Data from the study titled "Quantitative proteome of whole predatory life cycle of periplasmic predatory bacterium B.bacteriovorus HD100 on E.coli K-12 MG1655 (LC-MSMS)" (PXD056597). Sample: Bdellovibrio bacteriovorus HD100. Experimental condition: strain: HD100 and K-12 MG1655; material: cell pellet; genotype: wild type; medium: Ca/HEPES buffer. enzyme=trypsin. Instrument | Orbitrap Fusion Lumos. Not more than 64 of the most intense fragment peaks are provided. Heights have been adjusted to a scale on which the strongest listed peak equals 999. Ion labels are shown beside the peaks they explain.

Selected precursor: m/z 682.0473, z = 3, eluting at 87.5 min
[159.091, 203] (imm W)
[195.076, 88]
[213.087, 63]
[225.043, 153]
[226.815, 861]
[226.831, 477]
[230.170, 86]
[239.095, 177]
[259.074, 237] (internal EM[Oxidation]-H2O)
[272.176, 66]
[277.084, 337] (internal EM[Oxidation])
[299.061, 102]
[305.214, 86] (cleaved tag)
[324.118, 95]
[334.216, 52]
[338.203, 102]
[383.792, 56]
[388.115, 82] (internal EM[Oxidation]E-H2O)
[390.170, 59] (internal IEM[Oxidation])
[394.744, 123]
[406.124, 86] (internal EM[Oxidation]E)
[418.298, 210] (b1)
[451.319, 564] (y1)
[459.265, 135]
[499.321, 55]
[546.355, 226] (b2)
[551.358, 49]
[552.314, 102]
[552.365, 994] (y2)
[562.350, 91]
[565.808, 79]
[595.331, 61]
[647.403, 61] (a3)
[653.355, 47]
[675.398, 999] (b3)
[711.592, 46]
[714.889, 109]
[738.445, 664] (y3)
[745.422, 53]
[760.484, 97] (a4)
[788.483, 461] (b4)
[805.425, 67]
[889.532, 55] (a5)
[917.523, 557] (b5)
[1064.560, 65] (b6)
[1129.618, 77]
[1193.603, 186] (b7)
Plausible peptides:
  [TMTpro]-IQEIEM[Oxidation]ELWTK[TMTpro] 99%
Modified residues: a TMTpro tag on the N-terminus, oxidation on M6 and a TMTpro tag on K11; Calculated mass: 2043.1208 Da; Precursor error: -0.3 ppm; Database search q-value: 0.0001; Organism: Bdellovibrio bacteriovorus; Precursor neutral mass: 2043.120 Da; Residues whose order the peaks leave open: none